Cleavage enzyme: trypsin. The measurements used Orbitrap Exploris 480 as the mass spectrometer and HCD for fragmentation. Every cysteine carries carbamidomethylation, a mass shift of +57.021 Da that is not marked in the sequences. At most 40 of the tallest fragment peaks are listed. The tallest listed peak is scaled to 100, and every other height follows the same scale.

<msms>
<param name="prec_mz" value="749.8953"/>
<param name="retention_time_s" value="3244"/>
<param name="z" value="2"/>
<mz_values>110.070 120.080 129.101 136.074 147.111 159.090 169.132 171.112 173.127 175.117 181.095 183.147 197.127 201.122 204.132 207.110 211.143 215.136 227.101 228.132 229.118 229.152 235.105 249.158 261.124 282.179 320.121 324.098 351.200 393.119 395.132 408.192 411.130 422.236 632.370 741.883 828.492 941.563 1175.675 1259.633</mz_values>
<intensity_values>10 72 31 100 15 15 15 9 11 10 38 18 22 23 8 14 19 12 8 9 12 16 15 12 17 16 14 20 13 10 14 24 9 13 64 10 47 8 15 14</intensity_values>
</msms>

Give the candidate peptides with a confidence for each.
{"YCSFLPVPIAFGK": "almost certain"}

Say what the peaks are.
120.080 immonium F; 129.101 y1-18; 136.074 immonium Y; 147.111 y1; 169.132 int(PV-28); 183.147 int(LP-28); 197.127 int(PV); 204.132 y2; 207.110 int(SF-28); 211.143 int(LP); 235.105 int(SF); 282.179 int(PIA); 324.098 b2; 351.200 y3; 393.119 b3-18; 395.132 int(CSF); 411.130 b3; 422.236 y4; 632.370 y6; 828.492 y8; 941.563 y9; 1175.675 y11

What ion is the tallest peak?
m/z 136.074 is immonium Y: the immonium ion of tyrosine.

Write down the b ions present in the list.
b2 and b3.

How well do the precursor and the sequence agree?
The deviation from the calculated m/z of 749.8918 is +4.7 ppm.

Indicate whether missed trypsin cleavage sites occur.
It has none.